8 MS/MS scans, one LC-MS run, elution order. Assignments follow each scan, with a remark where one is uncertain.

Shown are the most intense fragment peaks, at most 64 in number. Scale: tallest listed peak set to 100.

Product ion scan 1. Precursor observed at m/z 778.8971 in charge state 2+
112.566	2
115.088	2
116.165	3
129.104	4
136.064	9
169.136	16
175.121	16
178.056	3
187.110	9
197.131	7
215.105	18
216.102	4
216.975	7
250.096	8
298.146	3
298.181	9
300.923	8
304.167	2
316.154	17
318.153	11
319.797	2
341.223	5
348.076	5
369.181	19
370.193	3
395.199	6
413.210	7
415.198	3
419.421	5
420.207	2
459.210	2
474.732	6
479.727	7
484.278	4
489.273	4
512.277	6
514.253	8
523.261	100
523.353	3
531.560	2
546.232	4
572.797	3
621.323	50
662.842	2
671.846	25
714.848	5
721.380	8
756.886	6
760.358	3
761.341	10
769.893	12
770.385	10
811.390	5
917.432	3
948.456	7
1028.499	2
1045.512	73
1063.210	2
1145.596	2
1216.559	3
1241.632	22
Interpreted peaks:
341.223	y3
811.390	y7
948.456	y8
474.732	y8^2
1045.512	y9
523.261	y9^2
572.797	y10^2
1241.632	y11
621.323	y11^2
671.846	y12^2
721.380	y13^2
215.105	b2
316.154	b3
413.210	b4
512.277	b5
1216.559	b11
129.104	y1-H2O
662.842	y12-H2O^2
298.146	b3-H2O
395.199	b4-H2O
187.110	a2
769.893	precursor-H2O^2
770.385	precursor-NH3^2
169.136	internal-PV-CO
197.131	internal-PV
298.181	internal-VTP
Proposed sequence: DVTPVPHN[-17.0265]GC[+57.0215]RPPK - fair, 70% / none of these - speculative, 30%
Neutral mass: 1555.780 Da

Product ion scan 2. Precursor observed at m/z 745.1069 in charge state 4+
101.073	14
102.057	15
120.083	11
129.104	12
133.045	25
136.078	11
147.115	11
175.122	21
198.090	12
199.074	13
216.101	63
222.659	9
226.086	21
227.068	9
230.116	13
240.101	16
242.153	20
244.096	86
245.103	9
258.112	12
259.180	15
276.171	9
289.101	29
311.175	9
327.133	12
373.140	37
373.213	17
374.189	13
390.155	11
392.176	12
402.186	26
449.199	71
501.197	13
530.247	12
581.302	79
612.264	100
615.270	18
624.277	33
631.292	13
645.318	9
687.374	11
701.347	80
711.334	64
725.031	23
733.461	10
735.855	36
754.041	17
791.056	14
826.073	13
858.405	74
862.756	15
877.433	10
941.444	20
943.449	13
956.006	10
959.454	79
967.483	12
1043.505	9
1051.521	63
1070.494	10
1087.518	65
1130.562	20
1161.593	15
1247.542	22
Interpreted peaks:
175.122	y1
222.659	y3^2
373.213	y5^2
1161.593	y9
581.302	y9^2
967.483	y16^2
645.318	y16^3
1051.521	y18^2
701.347	y18^3
725.031	y19^3
1130.562	y20^2
754.041	y20^3
244.096	b2
373.140	b3
501.197	b4
226.086	b2-H2O
227.068	b2-NH3
216.101	a2
230.116	internal-EQ-CO
240.101	internal-EQ-H2O
258.112	internal-EQ
101.073	immonium Q
102.057	immonium E
120.083	immonium F
245.103	b2 isotope
Proposed sequence: NEEQSQSAPASNQAEKDPFGDWDIRR isolated at M+2 - good, 90%
Monoisotopic mass: 2974.3442 Da
Cleavages seen: 11 of 25
Protein's organism: Carnobacterium divergens
Neutral mass: 2976.398 Da (M+2 peak)

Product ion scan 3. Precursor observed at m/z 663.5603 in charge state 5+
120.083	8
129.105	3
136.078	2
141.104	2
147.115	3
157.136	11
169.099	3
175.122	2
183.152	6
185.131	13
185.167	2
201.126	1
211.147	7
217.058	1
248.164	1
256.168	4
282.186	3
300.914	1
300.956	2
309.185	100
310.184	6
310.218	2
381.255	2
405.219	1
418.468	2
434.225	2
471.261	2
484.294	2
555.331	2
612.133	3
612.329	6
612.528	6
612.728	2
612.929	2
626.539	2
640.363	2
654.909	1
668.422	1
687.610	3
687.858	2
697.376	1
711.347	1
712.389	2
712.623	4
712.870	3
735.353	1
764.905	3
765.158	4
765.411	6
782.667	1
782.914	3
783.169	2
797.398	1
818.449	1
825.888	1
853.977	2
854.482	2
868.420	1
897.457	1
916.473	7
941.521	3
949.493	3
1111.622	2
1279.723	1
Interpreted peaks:
147.115	y1
248.164	y2
484.294	y4
555.331	y5
668.422	y6
854.482	y8
941.521	y9
471.261	y9^2
1111.622	y11
1279.723	y13
640.363	y13^2
697.376	y14^2
818.449	y17^2
853.977	y18^2
612.329	y19^3
897.457	y29^3
916.473	y30^3
949.493	y31^3
185.131	b2
256.168	b3
129.105	y1-H2O
157.136	a2
282.186	internal-IAP
310.218	internal-PLV
381.255	internal-APLV
Proposed sequence: AIAPLVGGGGGGRPDMAQAGGKNPAGLSDALAHVTK isolated at M+2 - good, 90% / AIAPLVGGGGGGRPDMAQ[+0.9840]AGGKNPAGLSDALAHVTK isolated at M+1 - speculative, 5%
Either deamidation, or the instrument picked a heavier isotope.
Monoisotopic mass: 3310.7204 Da
Cleavages seen: 18 of 35
Protein's organism: Carnobacterium divergens
Neutral mass: 3312.765 Da (M+2 peak)

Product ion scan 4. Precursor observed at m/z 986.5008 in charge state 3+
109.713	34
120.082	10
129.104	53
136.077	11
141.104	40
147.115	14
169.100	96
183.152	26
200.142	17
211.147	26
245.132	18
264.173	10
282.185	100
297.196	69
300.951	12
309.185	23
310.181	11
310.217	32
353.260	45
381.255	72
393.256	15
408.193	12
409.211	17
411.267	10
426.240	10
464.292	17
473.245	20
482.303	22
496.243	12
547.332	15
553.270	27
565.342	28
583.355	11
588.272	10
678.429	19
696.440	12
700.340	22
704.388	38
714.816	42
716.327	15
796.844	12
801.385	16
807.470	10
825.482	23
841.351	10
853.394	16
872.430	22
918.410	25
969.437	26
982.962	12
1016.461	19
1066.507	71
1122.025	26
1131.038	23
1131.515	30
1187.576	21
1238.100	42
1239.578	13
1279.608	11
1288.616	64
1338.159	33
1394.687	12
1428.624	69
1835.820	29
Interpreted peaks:
147.115	y1
310.181	y2
473.245	y3
588.272	y4
716.327	y5
853.394	y6
1016.461	y7
1428.624	y11
714.816	y11^2
1835.820	y14
918.410	y14^2
1066.507	y17^2
1131.038	y18^2
1187.576	y19^2
1238.100	y20^2
1288.616	y21^2
1338.159	y22^2
1394.687	y23^2
169.100	b2
282.185	b3
381.255	b4
482.303	b5
583.355	b6
696.440	b7
825.482	b8
129.104	y1-H2O
1122.025	y18-H2O^2
1279.608	y21-H2O^2
264.173	b3-H2O
464.292	b5-H2O
565.342	b6-H2O
678.429	b7-H2O
807.470	b8-H2O
141.104	a2
353.260	a4
183.152	internal-PI-CO
200.142	internal-AK
211.147	internal-PI
245.132	internal-PF
297.196	internal-PAK
310.217	internal-PIV
411.267	internal-PIVT
426.240	internal-EPAK
704.388	internal-PAKPFY
120.082	immonium F
136.077	immonium Y
Proposed sequence: APIVTTIEPAKPFYPAEDYHQDYYK isolated at M+1 - firm, 99%
Monoisotopic mass: 2955.4331 Da
Cleavages seen: 16 of 24
Protein's organism: Carnobacterium divergens
Neutral mass: 2956.481 Da (M+1 peak)

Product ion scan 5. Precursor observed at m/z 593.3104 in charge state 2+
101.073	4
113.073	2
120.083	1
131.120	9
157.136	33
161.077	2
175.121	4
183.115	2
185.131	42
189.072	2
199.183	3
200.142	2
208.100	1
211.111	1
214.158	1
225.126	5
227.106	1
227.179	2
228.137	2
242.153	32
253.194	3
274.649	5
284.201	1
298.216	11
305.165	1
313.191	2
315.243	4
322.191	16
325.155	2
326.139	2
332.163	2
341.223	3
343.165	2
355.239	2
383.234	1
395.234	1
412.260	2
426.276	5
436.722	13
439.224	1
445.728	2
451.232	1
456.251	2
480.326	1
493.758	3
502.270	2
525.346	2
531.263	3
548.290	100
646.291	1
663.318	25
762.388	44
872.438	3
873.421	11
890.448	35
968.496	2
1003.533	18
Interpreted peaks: no assignments
Proposed sequence: unknown
Neutral mass: 1184.606 Da

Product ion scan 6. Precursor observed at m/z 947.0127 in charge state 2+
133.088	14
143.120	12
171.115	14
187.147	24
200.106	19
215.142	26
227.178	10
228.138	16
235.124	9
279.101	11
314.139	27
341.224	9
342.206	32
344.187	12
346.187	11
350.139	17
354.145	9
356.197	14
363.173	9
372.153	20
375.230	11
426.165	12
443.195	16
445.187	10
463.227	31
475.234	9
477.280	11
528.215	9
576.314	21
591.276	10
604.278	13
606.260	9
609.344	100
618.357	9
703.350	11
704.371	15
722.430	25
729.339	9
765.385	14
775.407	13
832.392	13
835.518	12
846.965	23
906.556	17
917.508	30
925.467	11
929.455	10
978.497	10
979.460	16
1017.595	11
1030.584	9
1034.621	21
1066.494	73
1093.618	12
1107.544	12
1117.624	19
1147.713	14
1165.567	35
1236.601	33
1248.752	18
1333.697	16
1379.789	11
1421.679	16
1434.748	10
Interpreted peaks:
375.230	y3
609.344	y5
722.430	y6
835.518	y7
906.556	y8
1034.621	y9
1248.752	y11
1379.789	y12
846.965	y15^2
200.106	b3
1017.595	y9-NH3
314.139	internal-PTD
346.187	internal-MTI
Proposed sequence: AGAPTDMTIQALLPHLDK isolated at M+1 - good, 90%
Monoisotopic mass: 1890.9873 Da
Cleavages seen: 9 of 17
Neutral mass: 1892.011 Da (M+1 peak)

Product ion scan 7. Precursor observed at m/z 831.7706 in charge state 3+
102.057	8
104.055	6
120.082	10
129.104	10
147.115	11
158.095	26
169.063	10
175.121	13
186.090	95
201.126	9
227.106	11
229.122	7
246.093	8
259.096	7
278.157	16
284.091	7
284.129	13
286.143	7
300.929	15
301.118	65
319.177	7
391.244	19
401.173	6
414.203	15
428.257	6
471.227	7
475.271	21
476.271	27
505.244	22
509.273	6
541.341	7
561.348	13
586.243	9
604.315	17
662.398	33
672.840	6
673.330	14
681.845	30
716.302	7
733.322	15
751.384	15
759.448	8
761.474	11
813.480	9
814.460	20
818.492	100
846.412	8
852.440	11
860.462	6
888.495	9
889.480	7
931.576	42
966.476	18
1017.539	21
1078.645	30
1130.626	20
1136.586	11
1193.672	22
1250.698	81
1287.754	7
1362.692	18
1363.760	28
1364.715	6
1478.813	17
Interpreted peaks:
175.121	y1
319.177	y3
505.244	y5
604.315	y6
751.384	y7
852.440	y8
966.476	y9
1136.586	y11
1362.692	y13
681.845	y13^2
759.448	b7
888.495	b8
1017.539	b9
509.273	b9^2
1130.626	b10
158.095	y1-NH3
672.840	y13-H2O^2
673.330	y13-NH3^2
284.129	internal-PEG
286.143	internal-VGE
414.203	internal-EGLN
428.257	internal-GLKE
102.057	immonium E
120.082	immonium F
Proposed sequence: AGLKEFIEELPEGLNTFVGESGR isolated at M+1 - firm, 99%
Monoisotopic mass: 2491.2595 Da
Cleavages seen: 12 of 22
Protein's organism: Carnobacterium divergens
Neutral mass: 2492.290 Da (M+1 peak)

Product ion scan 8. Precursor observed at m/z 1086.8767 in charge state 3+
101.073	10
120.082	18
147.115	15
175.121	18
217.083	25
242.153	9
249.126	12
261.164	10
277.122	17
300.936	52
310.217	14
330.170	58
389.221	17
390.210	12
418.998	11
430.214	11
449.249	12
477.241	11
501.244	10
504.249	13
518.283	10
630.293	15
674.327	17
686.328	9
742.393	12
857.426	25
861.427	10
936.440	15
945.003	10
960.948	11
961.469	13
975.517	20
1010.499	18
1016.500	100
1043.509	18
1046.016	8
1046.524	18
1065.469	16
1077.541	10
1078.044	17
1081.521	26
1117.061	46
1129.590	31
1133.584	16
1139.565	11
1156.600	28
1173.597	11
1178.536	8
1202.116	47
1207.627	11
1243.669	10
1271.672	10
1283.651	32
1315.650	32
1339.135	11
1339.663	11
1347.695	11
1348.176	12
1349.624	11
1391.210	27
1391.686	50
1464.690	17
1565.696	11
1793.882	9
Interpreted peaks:
175.121	y1
389.221	y3
504.249	y4
975.517	y8
1347.695	y12
861.427	y15^2
960.948	y17^2
1010.499	y18^2
1046.016	y19^2
1081.521	y20^2
1117.061	y21^2
1173.597	y22^2
1202.116	y23^2
1283.651	y24^2
1391.210	y26^2
1464.690	y27^2
217.083	b2
330.170	b3
477.241	b4
857.426	y7-NH3
1339.135	y25-NH3^2
674.327	b6-H2O
449.249	a4
242.153	internal-GIA
430.214	internal-VQAM
101.073	immonium Q
120.082	immonium F
1046.524	y19^2 isotope
Proposed sequence: TDLFSQYGIAAAVQAMENSGLDTEKIDVDR isolated at M+1 - firm, 98%
Monoisotopic mass: 3256.5558 Da
Cleavages seen: 17 of 29
Protein's organism: Carnobacterium divergens
Neutral mass: 3257.608 Da (M+1 peak)

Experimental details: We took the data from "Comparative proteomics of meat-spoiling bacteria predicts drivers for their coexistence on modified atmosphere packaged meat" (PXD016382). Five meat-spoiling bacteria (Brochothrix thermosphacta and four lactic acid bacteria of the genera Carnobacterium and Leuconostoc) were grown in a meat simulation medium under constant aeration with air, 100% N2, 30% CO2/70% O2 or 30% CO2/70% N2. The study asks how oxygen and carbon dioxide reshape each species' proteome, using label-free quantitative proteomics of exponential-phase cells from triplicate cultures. Sample conditions: material: bacterial cells; medium: meat simulation medium; time: exponential growth phase. For digestion, trypsin was used. Peptides were fragmented with HCD and the spectra were recorded on Q Exactive HF-X.